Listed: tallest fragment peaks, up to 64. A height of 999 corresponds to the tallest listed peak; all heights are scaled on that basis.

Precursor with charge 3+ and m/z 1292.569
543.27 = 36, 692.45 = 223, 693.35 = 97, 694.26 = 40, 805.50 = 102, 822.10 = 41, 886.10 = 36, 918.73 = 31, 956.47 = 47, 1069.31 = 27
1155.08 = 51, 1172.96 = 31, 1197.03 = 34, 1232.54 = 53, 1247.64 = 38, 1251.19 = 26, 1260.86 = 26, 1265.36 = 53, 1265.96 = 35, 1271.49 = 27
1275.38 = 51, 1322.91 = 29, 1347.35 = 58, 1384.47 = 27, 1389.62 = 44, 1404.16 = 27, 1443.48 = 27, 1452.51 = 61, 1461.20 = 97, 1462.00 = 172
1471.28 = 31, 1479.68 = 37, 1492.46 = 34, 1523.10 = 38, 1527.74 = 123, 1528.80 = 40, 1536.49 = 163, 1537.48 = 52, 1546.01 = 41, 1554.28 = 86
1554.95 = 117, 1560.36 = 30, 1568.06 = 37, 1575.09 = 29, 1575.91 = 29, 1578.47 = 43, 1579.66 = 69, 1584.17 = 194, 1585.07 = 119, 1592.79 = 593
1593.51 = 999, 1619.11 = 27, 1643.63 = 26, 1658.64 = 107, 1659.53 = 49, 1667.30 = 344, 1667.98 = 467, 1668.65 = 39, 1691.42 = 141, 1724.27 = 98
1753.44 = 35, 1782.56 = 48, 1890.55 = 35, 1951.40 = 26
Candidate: SVQDLPEWNYDGSSC(mmts)YQSQGSNSDTYLIPVAMFK, probability 90%
Mods: methylthio (MMTS) blocking on C15; Monoisotopic mass: 3874.6801 Da; Matched intensity: 37%; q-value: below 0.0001; Neutral mass: 3874.685 Da
Ions assigned: 543.27 b5; 692.45 y6; 693.35 y6 13C; 805.50 y7; 822.10 y15^2+; 886.10 y16^2+; 918.73 y8; 1069.31 b9; 1232.54 b10; 1265.36 y23^2+; 1322.91 y24^2+; 1404.16 y25^2+; 1461.20 y26^2+; 1479.68 b26^2+; 1536.49 b27^2+; 1554.28 y27^2+; 1592.79 b28^2+; 1658.64 y29-18^2+ or y29-17^2+; 1667.30 y29^2+; 1890.55 b16

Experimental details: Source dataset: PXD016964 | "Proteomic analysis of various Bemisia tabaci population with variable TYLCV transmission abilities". Sample origin: Bemisia tabaci. Conditions of this sample: material: whole adult insects; medium: cotton seedlings. Digestion enzyme: trypsin. The mass spectrometer was LTQ Orbitrap Velos. MS2 resolution: low (0.5 m/z tolerance).